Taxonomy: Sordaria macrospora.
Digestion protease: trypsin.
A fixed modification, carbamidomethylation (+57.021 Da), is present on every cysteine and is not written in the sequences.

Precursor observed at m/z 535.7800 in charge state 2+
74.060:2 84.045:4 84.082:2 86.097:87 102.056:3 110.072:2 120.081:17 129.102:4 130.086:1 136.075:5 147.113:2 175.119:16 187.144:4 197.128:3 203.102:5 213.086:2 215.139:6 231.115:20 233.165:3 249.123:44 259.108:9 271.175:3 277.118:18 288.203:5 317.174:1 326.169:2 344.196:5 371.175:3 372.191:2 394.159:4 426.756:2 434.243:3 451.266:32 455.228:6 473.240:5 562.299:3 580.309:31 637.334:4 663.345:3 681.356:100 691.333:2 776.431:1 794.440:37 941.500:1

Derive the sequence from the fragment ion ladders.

The uncharged mass of the precursor at m/z 535.7800 (2+) is 1069.545 Da.

Beginning at water plus a proton (19.018), read the y ions from the C-terminus:
y1 175.119: +156.101 = R
y2 288.203: +113.084 = L/I
y3 451.266: +163.063 = Y
y4 580.309: +129.043 = E
y5 681.356: +101.047 = T
y6 794.440: +113.084 = L/I
y7 941.500: +147.060 = F
MH+ exceeds the last y ion by 129.05, corresponding to E

The match is EFITEYIR (calculated mass 1069.544 Da). These steps cannot tell L from I.

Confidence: 99%
Peak labels: 74.060: imm(T); 84.045: imm(E-H2O); 86.097: imm(L/I); 102.056: a1; 120.081: imm(F); 136.075: imm(Y); 175.119: y1; 187.144: IT-CO internal; 197.128: IT-H2O internal; 215.139: IT internal; 249.123: a2; 259.108: b2-H2O; 271.175: y2-NH3; 277.118: b2; 288.203: y2; 372.191: b3-H2O; 394.159: TEY internal; 434.243: y3-NH3; 451.266: y3; 473.240: b4-H2O; 562.299: y4-H2O; 580.309: y4; 663.345: y5-H2O; 681.356: y5; 776.431: y6-H2O; 794.440: y6; 941.500: y7